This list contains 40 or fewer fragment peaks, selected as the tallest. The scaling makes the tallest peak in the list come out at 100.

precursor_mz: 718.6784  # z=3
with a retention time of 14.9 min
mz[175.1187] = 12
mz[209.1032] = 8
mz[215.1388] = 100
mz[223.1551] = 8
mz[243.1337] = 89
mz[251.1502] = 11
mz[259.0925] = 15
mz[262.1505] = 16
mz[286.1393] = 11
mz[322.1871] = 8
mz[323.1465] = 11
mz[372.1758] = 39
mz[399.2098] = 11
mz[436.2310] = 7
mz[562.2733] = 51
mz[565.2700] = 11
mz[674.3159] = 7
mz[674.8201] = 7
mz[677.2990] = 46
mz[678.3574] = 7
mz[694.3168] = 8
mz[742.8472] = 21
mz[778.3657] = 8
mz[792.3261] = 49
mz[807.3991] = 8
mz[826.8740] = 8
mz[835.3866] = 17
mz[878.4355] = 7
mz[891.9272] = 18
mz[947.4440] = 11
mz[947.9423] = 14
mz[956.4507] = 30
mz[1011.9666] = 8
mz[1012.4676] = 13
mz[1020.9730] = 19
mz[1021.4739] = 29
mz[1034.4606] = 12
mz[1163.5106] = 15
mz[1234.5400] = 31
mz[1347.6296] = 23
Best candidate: IEELNAHLAENKN[Deamidated]DYHSR
Confidence: 0.98
PTMs: deamidation on N13; Mass error: -0.2 ppm; Intensity explained: 95%; Backbone bonds with an ion: 16 of 17; From protein: Small ribosomal subunit protein uS15 (rpsO, C7GDK1); Protein positions: 35-52; Neutral mass: 2153.013 Da; Order not shown by the fragments: N11-K12
Fragment assignments: 215.1388 a2, 243.1337 b2, 562.2733 y4, 792.3261 y6, 677.2990 y5, 372.1758 b3, 1234.5400 y10, 956.4507 y16++, 1021.4739 y17++ isotope, 1347.6296 y11, 742.8472 y12++, 1020.9730 y17++, 891.9272 y15++, 835.3866 y14++, 262.1505 y2, 259.0925 int(EE), 1163.5106 y9, 947.9423 y16-NH3++, 1012.4676 y17-H2O++ isotope, 1034.4606 y8, 175.1187 y1, 251.1502 int(HL), 399.2098 y3, 947.4440 y16-H2O++, 323.1465 int(NAH), 322.1871 int(AHL), 807.3991 b7, 826.8740 y14-NH3++, 1011.9666 y17-H2O++, 209.1032 int(AH), 778.3657 y13++, 223.1551 int(HL-CO), 674.8201 y11++ isotope, 436.2310 int(LNAH), 674.3159 y11++

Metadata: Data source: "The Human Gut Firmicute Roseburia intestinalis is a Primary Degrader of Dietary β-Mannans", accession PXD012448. The sample comes from Roseburia intestinalis L1-82. Mid-exponential cultures; bead-beating lysis, TCA precipitation, SDS-PAGE cut into five slices, in-gel tryptic digestion, C18 ZipTip desalting; nanoLC-MS/MS on Q Exactive; MaxQuant label-free quantification. The sample: strain: L1-82; genome: PRJNA30005; medium: YCFA with 0.5% acetylated galactoglucomannan; time: mid-exponential phase. Digestion: trypsin. Spectra from Q Exactive, fragmentation method HCD.